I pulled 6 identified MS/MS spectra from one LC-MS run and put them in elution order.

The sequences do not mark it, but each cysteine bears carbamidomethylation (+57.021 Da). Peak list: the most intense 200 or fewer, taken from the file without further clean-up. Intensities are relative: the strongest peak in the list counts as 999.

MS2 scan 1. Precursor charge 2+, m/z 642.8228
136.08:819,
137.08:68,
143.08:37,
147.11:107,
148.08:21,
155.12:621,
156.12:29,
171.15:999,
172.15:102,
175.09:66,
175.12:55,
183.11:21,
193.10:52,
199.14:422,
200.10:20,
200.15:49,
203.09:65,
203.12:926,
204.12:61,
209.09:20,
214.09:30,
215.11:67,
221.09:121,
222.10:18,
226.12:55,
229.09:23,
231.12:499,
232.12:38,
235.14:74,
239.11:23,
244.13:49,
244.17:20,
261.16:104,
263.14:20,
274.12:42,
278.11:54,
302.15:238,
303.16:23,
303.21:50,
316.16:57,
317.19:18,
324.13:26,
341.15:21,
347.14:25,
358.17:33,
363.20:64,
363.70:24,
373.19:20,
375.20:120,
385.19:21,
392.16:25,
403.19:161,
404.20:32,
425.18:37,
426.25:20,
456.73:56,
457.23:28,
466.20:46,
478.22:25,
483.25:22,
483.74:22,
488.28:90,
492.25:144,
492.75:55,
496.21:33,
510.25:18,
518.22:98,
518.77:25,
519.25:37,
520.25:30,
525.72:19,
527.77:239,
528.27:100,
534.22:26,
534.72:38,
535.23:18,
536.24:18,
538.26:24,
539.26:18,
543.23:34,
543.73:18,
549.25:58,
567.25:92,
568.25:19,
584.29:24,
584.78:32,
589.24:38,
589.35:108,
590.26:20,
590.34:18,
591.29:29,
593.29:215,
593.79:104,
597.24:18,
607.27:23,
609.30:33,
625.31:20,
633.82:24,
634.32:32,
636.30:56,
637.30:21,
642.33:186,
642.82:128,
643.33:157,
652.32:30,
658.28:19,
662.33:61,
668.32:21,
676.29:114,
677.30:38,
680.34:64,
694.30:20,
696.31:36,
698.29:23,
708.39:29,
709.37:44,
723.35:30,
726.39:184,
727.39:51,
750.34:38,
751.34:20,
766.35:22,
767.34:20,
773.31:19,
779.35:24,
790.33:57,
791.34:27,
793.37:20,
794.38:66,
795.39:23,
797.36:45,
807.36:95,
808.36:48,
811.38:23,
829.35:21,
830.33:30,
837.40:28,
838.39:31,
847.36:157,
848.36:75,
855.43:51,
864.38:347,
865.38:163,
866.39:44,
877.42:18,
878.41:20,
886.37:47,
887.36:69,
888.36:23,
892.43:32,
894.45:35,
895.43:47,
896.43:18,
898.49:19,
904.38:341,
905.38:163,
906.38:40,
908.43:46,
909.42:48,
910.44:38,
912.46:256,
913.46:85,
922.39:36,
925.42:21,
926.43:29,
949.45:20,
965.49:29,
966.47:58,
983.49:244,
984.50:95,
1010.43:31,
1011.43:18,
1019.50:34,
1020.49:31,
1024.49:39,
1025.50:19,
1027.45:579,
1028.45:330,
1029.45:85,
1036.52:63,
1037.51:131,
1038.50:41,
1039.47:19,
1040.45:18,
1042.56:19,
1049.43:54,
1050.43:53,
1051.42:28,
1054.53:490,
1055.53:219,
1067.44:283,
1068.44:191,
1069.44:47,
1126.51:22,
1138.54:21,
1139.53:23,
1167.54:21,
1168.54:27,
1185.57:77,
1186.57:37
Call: VMAAGEHTINNK (0.99)
Modified residues: none; Molecular formula: C53H89N17O18S
Ions assigned:
y1: 147.11
internal AAG: 200.10
a2: 203.12
a2 isotope: 204.12
b2: 231.12
b2 isotope: 232.12
y2-NH3: 244.13
y2: 261.16
internal MAA: 274.12
b3: 302.15
b3 isotope: 303.16
internal GEH: 324.13
y3-NH3: 358.17
b4: 373.19
y3: 375.20
internal GEHT: 425.18
y8++: 456.73
y8++ isotope: 457.23
y9-NH3++: 483.74
y4: 488.28
y9++: 492.25
y9++ isotope: 492.75
y10-H2O++: 518.77
y10-NH3++: 519.25
y10++: 527.77
y10++ isotope: 528.27
y11-H2O++: 584.29
y11-NH3++: 584.78
y11++: 593.29
y11++ isotope: 593.79
precursor-H2O++: 633.82
precursor++: 642.82
precursor++ isotope: 643.33
a7: 668.32
b7: 696.31
y6-NH3: 709.37
y6: 726.39
y6 isotope: 727.39
b8-H2O: 779.35
b8: 797.36
y7: 855.43
b9-H2O: 892.43
y8-H2O: 894.45
y8-NH3: 895.43
y8-NH3 isotope: 896.43
b9: 910.44
y8: 912.46
y8 isotope: 913.46
y9-H2O: 965.49
y9-NH3: 966.47
y9: 983.49
y9 isotope: 984.50
b10: 1024.49
b10 isotope: 1025.50
y10-H2O: 1036.52
y10-NH3: 1037.51
y10-NH3 isotope: 1038.50
y10: 1054.53
y10 isotope: 1055.53
b11: 1138.54
b11 isotope: 1139.53
y11-NH3: 1168.54
y11: 1185.57
y11 isotope: 1186.57

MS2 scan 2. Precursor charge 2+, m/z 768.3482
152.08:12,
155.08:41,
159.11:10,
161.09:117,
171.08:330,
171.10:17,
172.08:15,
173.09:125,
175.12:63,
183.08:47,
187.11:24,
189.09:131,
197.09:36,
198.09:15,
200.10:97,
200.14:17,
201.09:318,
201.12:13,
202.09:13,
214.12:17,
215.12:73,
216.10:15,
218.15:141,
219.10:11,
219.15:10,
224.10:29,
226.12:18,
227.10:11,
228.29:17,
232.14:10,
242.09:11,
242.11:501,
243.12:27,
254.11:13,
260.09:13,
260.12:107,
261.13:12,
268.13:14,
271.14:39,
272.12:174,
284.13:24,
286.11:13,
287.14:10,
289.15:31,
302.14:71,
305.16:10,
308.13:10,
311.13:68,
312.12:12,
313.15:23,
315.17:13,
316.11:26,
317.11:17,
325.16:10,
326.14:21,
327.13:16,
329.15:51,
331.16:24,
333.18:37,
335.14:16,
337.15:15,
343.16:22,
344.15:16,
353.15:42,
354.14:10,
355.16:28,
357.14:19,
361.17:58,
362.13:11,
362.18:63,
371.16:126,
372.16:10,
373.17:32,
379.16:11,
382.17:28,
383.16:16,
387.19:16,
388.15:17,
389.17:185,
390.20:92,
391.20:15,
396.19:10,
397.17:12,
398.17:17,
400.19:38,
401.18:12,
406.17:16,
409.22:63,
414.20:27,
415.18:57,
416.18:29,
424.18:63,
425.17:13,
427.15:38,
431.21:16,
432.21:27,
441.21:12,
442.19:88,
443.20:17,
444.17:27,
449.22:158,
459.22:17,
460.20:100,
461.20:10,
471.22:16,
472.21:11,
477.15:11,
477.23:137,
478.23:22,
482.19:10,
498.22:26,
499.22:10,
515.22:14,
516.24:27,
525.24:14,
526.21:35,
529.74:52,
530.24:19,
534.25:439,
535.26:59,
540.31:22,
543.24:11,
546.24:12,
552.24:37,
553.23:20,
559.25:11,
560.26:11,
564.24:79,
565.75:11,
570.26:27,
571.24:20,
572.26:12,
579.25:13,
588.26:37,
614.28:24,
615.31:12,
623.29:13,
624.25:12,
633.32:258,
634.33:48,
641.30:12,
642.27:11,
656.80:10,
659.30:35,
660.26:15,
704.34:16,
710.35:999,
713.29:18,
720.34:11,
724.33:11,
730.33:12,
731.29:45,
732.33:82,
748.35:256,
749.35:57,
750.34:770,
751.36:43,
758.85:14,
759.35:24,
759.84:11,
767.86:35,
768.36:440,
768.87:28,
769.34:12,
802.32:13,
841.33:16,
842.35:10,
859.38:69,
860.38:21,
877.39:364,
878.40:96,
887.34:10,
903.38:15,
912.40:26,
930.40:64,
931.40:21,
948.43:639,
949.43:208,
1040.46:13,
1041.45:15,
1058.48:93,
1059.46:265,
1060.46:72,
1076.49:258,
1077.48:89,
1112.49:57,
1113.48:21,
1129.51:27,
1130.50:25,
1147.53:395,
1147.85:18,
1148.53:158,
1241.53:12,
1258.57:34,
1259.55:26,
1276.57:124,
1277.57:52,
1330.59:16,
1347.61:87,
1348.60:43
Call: STAEAQAEDVGSGDAK (0.99)
Modified residues: none; Molecular formula: C60H98N18O29
Ions assigned:
internal TA-H2O: 155.08
a2: 161.09
b2-H2O: 171.08
b2-H2O isotope: 172.08
internal TA: 173.09
internal AE-H2O: 183.08
b2: 189.09
internal AQ: 200.10
y2-H2O: 200.14
internal AE: 201.09
y2-NH3: 201.12
internal AE isotope: 202.09
y2: 218.15
y2 isotope: 219.15
b3-H2O: 242.11
b3-H2O isotope: 243.12
internal AEA-H2O: 254.11
internal SGD: 260.09
b3: 260.12
b3 isotope: 261.13
internal AQA: 271.14
internal AEA: 272.12
internal TAE-H2O: 284.13
internal TAE: 302.14
internal EAQ-H2O: 311.13
y3-H2O: 315.17
internal AED: 316.11
internal GSGD: 317.11
internal EDV-H2O: 326.14
internal EAQ: 329.15
y3: 333.18
internal EDV: 344.15
a4: 361.17
b4-H2O: 371.16
b4-H2O isotope: 372.16
y4-NH3: 373.17
b4: 389.17
y4: 390.20
internal AEAQ: 400.19
internal AEDV: 415.18
a5: 432.21
b5-H2O: 442.19
b5-H2O isotope: 443.20
internal QAED: 444.17
y5-H2O: 459.22
b5: 460.20
b5 isotope: 461.20
y5: 477.23
y6-H2O: 516.24
y11-H2O++: 529.74
y11-H2O++ isotope: 530.24
y6: 534.25
y6 isotope: 535.26
y12-NH3++: 565.75
b6-H2O: 570.26
b6-NH3: 571.24
b6: 588.26
y7-H2O: 615.31
y7: 633.32
y7 isotope: 634.33
b7: 659.30
y8: 748.35
y8 isotope: 749.35
y9-H2O: 859.38
y9-H2O isotope: 860.38
y9: 877.39
y9 isotope: 878.40
b9: 903.38
y10: 948.43
y10 isotope: 949.43
b11-H2O: 1041.45
y11-H2O: 1058.48
b11: 1059.46
b11 isotope: 1060.46
y11: 1076.49
y11 isotope: 1077.48
y12-H2O: 1129.51
y12-H2O isotope: 1130.50
y12: 1147.53
y12 isotope: 1148.53
y13-NH3: 1259.55
y13: 1276.57
y13 isotope: 1277.57
y14: 1347.61

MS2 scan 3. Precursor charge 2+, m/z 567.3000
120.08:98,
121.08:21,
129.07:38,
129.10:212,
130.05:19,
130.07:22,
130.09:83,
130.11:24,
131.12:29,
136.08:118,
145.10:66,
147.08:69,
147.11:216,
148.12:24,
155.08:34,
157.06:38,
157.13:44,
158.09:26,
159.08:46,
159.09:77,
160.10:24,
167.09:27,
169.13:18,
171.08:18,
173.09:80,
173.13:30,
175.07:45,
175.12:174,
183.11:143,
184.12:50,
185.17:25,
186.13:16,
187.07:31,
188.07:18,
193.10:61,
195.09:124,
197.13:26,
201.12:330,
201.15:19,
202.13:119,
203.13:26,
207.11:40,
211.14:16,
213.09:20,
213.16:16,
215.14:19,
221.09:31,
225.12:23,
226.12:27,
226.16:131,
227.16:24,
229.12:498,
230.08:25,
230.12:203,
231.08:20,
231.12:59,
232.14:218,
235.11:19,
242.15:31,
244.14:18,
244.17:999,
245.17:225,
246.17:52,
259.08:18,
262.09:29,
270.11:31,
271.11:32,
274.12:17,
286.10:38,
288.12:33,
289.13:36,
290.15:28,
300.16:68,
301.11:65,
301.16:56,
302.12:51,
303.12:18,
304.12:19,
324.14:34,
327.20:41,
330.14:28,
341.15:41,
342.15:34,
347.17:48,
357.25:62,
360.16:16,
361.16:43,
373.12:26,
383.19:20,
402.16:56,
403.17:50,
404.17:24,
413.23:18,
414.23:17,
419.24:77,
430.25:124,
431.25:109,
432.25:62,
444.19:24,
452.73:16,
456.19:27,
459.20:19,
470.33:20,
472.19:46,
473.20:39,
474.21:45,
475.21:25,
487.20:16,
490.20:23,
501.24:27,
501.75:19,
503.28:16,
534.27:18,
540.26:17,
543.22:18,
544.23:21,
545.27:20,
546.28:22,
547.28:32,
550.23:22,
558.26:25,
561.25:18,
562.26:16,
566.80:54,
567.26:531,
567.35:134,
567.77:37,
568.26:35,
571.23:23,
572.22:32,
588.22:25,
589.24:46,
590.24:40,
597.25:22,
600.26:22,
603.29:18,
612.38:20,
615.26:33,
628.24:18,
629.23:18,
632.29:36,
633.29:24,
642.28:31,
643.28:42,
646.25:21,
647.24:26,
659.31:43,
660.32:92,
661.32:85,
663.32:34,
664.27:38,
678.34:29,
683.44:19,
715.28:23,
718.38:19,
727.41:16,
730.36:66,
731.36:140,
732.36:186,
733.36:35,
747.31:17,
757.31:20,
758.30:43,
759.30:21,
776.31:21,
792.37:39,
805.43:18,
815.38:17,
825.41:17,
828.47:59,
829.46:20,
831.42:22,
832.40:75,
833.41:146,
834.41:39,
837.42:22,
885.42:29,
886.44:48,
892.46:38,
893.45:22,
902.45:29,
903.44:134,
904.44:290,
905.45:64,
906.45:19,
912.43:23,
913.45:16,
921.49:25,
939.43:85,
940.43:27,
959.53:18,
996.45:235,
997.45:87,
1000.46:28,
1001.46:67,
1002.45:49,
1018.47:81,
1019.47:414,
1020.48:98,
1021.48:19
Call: SSEM[Oxidation]NVLIPK (0.99)
Modified residues: oxidation on M4; Molecular formula: C48H84N12O17S
Ions assigned:
y1-H2O: 129.10
y1-NH3: 130.09
a2: 147.08
y1: 147.11
y1 isotope: 148.12
b2-H2O: 157.06
b2: 175.07
y2-H2O: 226.16
y2-H2O isotope: 227.16
y2: 244.17
y2 isotope: 245.17
y2 2nd isotope: 246.17
b3-H2O: 286.10
b3: 304.12
y3: 357.25
y4: 470.33
b6-H2O: 646.25
b6-NH3: 647.24
b6: 664.27
y6: 683.44
y8: 959.53
Probably co-isolated: IDATANDWPK/2 at m/z 565.78, with b2 229.12, b3 300.16, y3 430.25, y6 730.36, y8 902.45

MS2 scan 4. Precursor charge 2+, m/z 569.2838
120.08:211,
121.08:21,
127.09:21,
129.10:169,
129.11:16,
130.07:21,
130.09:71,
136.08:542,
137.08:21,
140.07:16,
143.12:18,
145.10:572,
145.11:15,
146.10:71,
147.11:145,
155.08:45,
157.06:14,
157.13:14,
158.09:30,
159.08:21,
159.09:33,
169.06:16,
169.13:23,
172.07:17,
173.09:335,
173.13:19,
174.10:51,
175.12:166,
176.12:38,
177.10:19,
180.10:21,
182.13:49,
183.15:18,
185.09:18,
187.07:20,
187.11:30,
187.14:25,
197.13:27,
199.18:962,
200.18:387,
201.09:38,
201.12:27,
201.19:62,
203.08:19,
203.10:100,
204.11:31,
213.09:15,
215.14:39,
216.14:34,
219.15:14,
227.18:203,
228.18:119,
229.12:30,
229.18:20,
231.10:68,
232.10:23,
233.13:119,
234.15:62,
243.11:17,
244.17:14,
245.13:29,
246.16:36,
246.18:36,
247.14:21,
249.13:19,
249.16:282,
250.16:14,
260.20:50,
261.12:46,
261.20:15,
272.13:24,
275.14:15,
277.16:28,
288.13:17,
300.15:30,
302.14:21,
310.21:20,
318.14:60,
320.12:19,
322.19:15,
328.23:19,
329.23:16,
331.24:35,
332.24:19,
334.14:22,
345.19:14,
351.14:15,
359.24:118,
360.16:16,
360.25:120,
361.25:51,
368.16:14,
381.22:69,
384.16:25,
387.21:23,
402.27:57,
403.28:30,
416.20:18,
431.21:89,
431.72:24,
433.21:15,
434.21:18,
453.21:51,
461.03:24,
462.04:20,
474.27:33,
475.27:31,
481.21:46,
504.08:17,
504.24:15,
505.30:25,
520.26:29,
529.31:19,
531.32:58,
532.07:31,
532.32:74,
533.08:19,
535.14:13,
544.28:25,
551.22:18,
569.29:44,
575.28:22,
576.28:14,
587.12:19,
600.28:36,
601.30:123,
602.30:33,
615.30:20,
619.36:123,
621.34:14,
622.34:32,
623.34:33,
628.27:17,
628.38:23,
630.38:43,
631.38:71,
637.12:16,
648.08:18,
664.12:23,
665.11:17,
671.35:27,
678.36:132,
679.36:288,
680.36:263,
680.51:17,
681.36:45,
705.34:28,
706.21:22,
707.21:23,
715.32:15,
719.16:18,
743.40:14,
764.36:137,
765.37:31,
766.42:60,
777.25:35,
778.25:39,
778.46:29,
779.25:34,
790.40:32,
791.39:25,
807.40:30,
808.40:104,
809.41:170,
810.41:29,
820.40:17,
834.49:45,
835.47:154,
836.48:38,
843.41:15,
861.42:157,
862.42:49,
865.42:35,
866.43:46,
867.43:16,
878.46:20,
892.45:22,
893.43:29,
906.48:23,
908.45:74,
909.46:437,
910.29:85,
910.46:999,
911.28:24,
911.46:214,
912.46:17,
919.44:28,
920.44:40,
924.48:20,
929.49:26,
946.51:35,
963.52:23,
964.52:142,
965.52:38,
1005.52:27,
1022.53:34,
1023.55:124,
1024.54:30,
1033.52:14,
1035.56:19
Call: YLPYGYFSK (0.99)
Modified residues: none; Molecular formula: C58H76N10O14
Ions assigned:
Imm-F: 120.08
Imm-F isotope: 121.08
y1-H2O: 129.10
y1-NH3: 130.09
Imm-Y: 136.08
Imm-Y isotope: 137.08
y1: 147.11
y2-H2O: 216.14
y2: 234.15
a2: 249.16
a2 isotope: 250.16
b2: 277.16
y3: 381.22
y7++: 431.21
y7++ isotope: 431.72
y4: 544.28
y5: 601.30
y5 isotope: 602.30
y6: 764.36
y7-H2O: 843.41
y7: 861.42
y7 isotope: 862.42
Probably co-isolated: IITEGFDIAR/2 at m/z 567.81, with y1 175.12, b2 227.18, y2 246.16, b3 328.23, y3 359.24, y4 474.27, y6 678.36, y7 807.40, y8 908.45

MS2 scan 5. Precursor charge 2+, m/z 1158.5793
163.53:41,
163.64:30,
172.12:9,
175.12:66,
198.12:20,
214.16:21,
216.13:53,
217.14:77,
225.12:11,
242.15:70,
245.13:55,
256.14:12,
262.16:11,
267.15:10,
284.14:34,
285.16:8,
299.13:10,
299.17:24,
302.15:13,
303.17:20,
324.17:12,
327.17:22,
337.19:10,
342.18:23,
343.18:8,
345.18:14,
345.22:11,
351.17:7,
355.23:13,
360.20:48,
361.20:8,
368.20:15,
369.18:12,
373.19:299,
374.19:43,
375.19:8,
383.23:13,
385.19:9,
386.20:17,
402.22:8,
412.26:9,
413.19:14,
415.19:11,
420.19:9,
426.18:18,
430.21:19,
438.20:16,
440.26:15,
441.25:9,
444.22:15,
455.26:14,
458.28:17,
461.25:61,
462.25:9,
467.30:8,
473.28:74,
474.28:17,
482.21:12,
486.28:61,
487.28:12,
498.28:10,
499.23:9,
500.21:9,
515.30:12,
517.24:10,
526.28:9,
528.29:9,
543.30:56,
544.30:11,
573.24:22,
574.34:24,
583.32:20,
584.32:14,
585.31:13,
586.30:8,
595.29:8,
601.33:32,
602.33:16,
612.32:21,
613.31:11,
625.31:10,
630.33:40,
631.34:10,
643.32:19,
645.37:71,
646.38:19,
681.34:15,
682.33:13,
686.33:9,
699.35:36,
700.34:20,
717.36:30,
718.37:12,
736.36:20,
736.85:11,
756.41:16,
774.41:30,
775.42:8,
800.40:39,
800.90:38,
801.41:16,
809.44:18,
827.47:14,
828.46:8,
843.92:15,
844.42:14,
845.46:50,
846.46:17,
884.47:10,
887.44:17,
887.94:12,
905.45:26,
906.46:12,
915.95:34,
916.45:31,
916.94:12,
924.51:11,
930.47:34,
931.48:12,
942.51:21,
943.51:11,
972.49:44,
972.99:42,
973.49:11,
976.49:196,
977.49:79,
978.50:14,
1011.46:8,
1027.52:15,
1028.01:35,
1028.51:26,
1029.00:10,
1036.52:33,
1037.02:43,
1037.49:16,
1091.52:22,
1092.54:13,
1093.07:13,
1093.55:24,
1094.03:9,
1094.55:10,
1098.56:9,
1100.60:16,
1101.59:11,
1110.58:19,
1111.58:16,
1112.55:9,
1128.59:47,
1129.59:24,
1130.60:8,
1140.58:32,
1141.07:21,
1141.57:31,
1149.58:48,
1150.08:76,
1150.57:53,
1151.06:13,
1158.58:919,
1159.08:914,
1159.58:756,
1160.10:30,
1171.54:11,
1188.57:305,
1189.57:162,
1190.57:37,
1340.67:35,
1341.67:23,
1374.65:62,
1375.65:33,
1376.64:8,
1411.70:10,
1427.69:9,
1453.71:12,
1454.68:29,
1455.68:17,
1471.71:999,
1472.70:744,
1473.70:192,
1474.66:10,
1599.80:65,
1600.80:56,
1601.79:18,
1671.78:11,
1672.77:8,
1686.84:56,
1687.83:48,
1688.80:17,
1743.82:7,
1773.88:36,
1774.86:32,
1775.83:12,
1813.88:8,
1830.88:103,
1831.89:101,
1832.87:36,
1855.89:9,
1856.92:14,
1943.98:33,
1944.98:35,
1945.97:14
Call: MLQLGSSKPWPDAMEAITGQR (0.99)
Modified residues: none; Molecular formula: C100H162N28O31S2
Ions assigned:
y1: 175.12
internal SK-H2O: 198.12
internal LQ-CO: 214.16
internal SK: 216.13
a2: 217.14
internal LQ: 242.15
b2: 245.13
internal PW-CO: 256.14
internal PW: 284.14
internal QLG: 299.17
internal LGSS: 345.18
internal LQL: 355.23
y3: 360.20
y3 isotope: 361.20
b3: 373.19
b3 isotope: 374.19
b3 2nd isotope: 375.19
internal QLGS: 386.20
internal LQLG: 412.26
y4-NH3: 444.22
a4: 458.28
y4: 461.25
y4 isotope: 462.25
b4: 486.28
b4 isotope: 487.28
a5: 515.30
b5-NH3: 526.28
b5: 543.30
b5 isotope: 544.30
y5: 574.34
a6: 602.33
b6-H2O: 612.32
b6-NH3: 613.31
b6: 630.33
b6 isotope: 631.34
y6: 645.37
y6 isotope: 646.38
b7-H2O: 699.35
b7: 717.36
b7 isotope: 718.37
y13++: 736.36
y13++ isotope: 736.85
y7-H2O: 756.41
y7: 774.41
y7 isotope: 775.42
y14++: 800.40
y14++ isotope: 800.90
y14++ 2nd isotope: 801.41
y15++: 843.92
y15++ isotope: 844.42
b8: 845.46
b8 isotope: 846.46
y16++: 887.44
y16++ isotope: 887.94
y8: 905.45
y8 isotope: 906.46
y17++: 915.95
y17++ isotope: 916.45
y17++ 2nd isotope: 916.94
b9-H2O: 924.51
b9: 942.51
b9 isotope: 943.51
y18++: 972.49
y18++ isotope: 972.99
y18++ 2nd isotope: 973.49
y9: 976.49
y9 isotope: 977.49
y9 2nd isotope: 978.50
y19-H2O++: 1027.52
y19-NH3++: 1028.01
y19-NH3++ isotope: 1028.51
y19-NH3++ 2nd isotope: 1029.00
y19++: 1036.52
y19++ isotope: 1037.02
y10: 1091.52
a10: 1100.60
a10 isotope: 1101.59
b10-H2O: 1110.58
b10-H2O isotope: 1111.58
b10: 1128.59
b10 isotope: 1129.59
b10 2nd isotope: 1130.60
precursor-H2O++: 1149.58
precursor-NH3++: 1150.08
precursor-NH3++ isotope: 1150.57
precursor++: 1158.58
precursor++ isotope: 1159.08
precursor++ 2nd isotope: 1159.58
y11-NH3: 1171.54
y11: 1188.57
y11 isotope: 1189.57
y11 2nd isotope: 1190.57
b12: 1340.67
b12 isotope: 1341.67
y12: 1374.65
y12 isotope: 1375.65
b13: 1411.70
y13-H2O: 1453.71
y13-NH3: 1454.68
y13-NH3 isotope: 1455.68
y13: 1471.71
y13 isotope: 1472.70
y13 2nd isotope: 1473.70
y14: 1599.80
y14 isotope: 1600.80
y15: 1686.84
y15 isotope: 1687.83
y16: 1773.88
y17: 1830.88
y17 isotope: 1831.89
y18: 1943.98
y18 isotope: 1944.98
y18 2nd isotope: 1945.97

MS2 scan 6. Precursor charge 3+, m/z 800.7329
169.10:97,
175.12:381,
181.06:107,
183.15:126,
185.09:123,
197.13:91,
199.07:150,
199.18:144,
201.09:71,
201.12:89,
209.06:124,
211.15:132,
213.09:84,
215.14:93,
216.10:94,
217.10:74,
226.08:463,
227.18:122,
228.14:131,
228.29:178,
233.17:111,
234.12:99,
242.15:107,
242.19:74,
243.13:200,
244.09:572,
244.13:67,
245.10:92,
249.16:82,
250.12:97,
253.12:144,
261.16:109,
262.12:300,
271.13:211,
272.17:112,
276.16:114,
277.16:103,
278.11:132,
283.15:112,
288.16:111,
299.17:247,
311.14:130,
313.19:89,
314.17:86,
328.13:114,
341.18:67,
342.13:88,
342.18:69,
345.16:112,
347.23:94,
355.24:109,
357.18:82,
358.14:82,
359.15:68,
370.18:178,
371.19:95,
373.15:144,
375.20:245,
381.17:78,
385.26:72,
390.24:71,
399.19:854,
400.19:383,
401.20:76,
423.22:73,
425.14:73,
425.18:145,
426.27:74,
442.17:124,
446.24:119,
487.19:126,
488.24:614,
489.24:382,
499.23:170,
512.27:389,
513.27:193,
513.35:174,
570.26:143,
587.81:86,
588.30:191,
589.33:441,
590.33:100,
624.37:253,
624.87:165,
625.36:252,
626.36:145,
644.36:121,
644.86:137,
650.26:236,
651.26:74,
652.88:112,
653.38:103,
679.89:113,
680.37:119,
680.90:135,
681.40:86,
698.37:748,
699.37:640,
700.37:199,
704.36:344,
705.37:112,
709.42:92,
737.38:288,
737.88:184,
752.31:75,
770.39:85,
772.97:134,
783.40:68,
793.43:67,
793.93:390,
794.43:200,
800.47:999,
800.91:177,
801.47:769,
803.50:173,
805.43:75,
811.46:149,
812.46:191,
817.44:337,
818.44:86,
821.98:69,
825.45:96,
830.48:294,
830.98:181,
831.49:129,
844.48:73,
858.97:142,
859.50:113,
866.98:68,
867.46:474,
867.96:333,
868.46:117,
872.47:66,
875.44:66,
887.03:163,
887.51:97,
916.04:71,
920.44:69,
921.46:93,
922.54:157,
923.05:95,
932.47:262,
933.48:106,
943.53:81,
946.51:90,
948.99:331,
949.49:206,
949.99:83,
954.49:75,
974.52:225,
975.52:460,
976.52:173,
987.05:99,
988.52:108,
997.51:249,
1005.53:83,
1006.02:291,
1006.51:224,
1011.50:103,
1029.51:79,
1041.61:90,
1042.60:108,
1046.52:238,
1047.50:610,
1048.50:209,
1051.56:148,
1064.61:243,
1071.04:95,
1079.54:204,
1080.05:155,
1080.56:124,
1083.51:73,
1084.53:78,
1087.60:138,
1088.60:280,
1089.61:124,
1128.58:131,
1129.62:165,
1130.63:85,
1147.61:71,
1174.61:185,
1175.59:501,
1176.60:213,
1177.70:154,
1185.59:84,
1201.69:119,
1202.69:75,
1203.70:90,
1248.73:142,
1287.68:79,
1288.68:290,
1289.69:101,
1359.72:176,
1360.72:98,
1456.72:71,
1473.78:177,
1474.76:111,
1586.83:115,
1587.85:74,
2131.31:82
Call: ENFNYFLNALKNDLDTLAER (0.99)
Modified residues: none; Molecular formula: C107H162N28O35
Ions assigned:
y1: 175.12
a2: 216.10
b2-H2O: 226.08
b2: 244.09
b2 isotope: 245.10
b3-H2O: 373.15
y3: 375.20
b4-H2O: 487.19
y10++: 587.81
y5: 589.33
y5 isotope: 590.33
y11++: 644.36
y11++ isotope: 644.86
b5-H2O: 650.26
y6: 704.36
y6 isotope: 705.37
y14++: 793.43
y7: 817.44
y7 isotope: 818.44
y15++: 866.98
y8: 932.47
y8 isotope: 933.48
y17++: 1005.53
y9: 1046.52
y10: 1174.61

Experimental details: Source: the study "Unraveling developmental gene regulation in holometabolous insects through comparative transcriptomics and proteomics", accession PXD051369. The material is from Bombyx mori. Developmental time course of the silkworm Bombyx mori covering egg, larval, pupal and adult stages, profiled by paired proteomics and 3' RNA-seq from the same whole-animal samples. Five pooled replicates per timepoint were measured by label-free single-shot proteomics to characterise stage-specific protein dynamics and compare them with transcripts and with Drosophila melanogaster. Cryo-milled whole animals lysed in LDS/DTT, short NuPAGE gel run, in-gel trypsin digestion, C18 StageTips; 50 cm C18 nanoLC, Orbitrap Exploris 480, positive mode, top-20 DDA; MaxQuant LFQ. Recorded for this sample: material: whole animal; time: pupa, day 3 post-pupation; stage: pupa. The proteins underwent trypsin digestion. Acquired on Orbitrap Exploris 480 with HCD.